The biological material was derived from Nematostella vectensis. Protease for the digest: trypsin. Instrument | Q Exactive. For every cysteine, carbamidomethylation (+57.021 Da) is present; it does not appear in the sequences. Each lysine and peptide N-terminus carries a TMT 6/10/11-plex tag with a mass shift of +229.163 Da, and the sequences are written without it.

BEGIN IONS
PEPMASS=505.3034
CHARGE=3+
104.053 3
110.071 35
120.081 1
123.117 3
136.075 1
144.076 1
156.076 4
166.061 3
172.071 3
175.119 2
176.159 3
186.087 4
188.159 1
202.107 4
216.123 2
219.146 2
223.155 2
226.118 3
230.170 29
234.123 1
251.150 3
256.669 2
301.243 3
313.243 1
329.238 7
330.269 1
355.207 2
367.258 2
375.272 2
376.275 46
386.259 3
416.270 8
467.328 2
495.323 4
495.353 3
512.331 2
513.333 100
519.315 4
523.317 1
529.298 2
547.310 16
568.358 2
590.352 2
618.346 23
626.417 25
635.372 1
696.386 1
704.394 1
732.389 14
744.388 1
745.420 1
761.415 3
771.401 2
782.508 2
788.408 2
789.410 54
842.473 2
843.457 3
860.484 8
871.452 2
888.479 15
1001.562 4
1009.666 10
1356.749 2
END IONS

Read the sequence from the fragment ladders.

The precursor's neutral mass is 1512.888 Da, given m/z 505.3034 and charge 3+.

y series read C-terminus first; origin at water plus a proton (19.018):
y1 376.275: +357.257 = K(+229.16)
y2 513.333: +137.058 = H
y3 626.417: +113.084 = L/I
y 782.508: +156.091 = tentatively R, or G + V, order unknown
Taking the last y ion from MH+ leaves 731.39 = a stretch that the mass alone does not identify

Start at 1.007 (a proton) and follow the b series from the N-terminus:
b1 329.238: +328.231 = V with the terminal +229.16
b2 416.270: +87.032 = S
b3 547.310: +131.040 = M
b4 618.346: +71.036 = A
b5 732.389: +114.043 = N
b6 789.410: +57.021 = G
b7 888.479: +99.069 = V
b8 1001.562: +113.083 = L/I
Between the last b ion and the whole peptide (MH+ - H2O): 494.32 = tentatively H + K(+229.16), order unknown

Matched peptide: VSMANGVIHK. Calculated mass: 1512.885 Da. These steps cannot tell L from I.

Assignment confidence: very high, 99%
Fragment assignments:
* 104.05 = immonium M
* 110.07 = immonium H
* 144.08 = NG-CO internal
* 172.07 = NG internal
* 186.09 = AN internal
* 223.16 = IH-CO internal
* 230.17 = tag ion
* 251.15 = IH internal
* 301.24 = a1
* 329.24 = b1
* 376.28 = y1
* 416.27 = b2
* 495.32 = y2-H2O
* 513.33 = y2
* 519.32 = a3
* 529.30 = b3-H2O
* 547.31 = b3
* 590.35 = a4
* 618.35 = b4
* 626.42 = y3
* 704.39 = a5
* 732.39 = b5
* 761.42 = a6
* 771.40 = b6-H2O
* 782.51 = y5
* 789.41 = b6
* 860.48 = a7
* 871.45 = b7-NH3
* 888.48 = b7
* 1001.56 = b8